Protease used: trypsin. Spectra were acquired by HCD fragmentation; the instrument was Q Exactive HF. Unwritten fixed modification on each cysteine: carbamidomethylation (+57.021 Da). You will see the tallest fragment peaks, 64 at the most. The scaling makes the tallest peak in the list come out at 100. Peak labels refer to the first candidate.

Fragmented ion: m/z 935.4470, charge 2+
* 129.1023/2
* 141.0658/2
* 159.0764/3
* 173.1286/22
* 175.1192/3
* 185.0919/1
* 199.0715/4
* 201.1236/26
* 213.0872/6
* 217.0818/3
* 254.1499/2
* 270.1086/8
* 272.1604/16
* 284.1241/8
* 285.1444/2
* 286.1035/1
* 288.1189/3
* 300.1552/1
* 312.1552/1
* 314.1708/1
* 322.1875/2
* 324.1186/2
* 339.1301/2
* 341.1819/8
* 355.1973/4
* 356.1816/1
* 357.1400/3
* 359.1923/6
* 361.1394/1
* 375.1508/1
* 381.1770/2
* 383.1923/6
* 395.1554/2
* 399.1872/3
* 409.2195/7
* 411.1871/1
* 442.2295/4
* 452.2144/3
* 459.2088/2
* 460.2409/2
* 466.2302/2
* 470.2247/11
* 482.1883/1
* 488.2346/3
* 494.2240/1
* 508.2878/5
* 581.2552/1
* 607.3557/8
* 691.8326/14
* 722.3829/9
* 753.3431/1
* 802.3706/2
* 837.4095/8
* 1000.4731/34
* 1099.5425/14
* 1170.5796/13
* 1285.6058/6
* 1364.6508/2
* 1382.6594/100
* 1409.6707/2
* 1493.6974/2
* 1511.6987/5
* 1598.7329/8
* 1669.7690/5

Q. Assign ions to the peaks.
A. y1 (175.12), y2 (322.19), y3 (409.22), y4 (508.29), y5 (607.36), y6 (722.38), y7 (837.41), y8 (1000.47), y9 (1099.54), y10 (1170.58), y11 (1285.61), y12 (1382.66), y12++ (691.83), y13 (1511.70), y14 (1598.73), y15 (1669.77), b2 (201.12), b3 (272.16), b4 (359.19), b5 (488.23), y12-H2O (1364.65), y13-H2O (1493.70), b3-H2O (254.15), b4-H2O (341.18), b5-H2O (470.22), b8-H2O (753.34), a2 (173.13), a5 (460.24), internal-AS-H2O (141.07), internal-AS (159.08), internal-PD-CO (185.09), internal-SE-H2O (199.07), internal-PD (213.09), internal-SE (217.08), internal-ASE-H2O (270.11), internal-PDA (284.12), internal-ASE (288.12), internal-DVV (314.17), internal-PDAV (383.19)

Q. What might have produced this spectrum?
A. SIASEPDAVYDDVVSFR - 0.99

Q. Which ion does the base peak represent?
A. m/z: 1382.6594 | Ion: y12 | Description: the last 12 residues (PDAVYDDVVSFR), charge 1+